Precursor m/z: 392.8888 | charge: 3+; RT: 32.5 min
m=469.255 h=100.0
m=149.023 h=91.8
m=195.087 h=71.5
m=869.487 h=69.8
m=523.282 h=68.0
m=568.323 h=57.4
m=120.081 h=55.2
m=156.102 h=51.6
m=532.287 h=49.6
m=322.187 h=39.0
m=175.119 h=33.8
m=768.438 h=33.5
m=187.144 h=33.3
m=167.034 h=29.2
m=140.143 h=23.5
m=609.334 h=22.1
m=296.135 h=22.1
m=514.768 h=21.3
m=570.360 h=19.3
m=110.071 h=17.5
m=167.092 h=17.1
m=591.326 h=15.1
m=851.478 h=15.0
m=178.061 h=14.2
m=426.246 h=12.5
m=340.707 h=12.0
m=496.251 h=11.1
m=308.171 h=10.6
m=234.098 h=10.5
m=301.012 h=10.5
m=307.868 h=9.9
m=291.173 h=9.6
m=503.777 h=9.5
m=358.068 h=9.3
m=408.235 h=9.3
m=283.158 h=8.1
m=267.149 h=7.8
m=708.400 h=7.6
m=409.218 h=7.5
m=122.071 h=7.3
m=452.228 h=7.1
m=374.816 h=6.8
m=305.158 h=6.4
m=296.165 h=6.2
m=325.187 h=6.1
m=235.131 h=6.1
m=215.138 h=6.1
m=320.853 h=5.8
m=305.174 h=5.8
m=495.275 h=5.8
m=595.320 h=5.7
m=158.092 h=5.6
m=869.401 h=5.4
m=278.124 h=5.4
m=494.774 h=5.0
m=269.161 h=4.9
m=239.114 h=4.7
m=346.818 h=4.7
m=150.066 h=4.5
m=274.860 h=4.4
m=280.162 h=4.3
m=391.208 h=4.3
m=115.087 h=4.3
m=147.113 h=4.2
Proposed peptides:
1. LGHTK[Lactyl]VFFR (tentative)
2. IGHTK[Lactyl]VFFR (tentative)
Leucine and isoleucine cannot be told apart here.
Peak identities for the first candidate: immonium H = 110.071, immonium F = 120.081, y1-NH3 = 158.092, internal-GH-CO = 167.092, y1 = 175.119, internal-GH = 195.087, y3++ = 235.131, internal-HT = 239.114, internal-GHT-H2O = 278.124, internal-GHT = 296.135, b5-H2O++ = 296.165, y2-NH3 = 305.158, b5++ = 305.174, b3 = 308.171, y2 = 322.187, b4-H2O = 391.208, b4 = 409.218, y6-H2O++ = 426.246, y3-NH3 = 452.228, y3 = 469.255, y7-H2O++ = 494.774, y7-H2O++ isotope = 495.275, internal-GHTK[Lactyl] = 496.251, y7++ = 503.777, y8-H2O++ = 523.282, y8++ = 532.287, y4 = 568.323, b5-H2O = 591.326, b5 = 609.334, b6 = 708.400, y5 = 768.438, y6-H2O = 851.478, y6 = 869.487

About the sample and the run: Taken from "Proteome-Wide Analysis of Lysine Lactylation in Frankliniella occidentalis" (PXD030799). This sample is of Frankliniella sp. BIOUG14947-G11 origin. Sample details: material: whole insect; extract: anti-lactyllysine immunoaffinity enrichment. Proteolysis was carried out with trypsin. Acquisition: HCD on Q Exactive HF.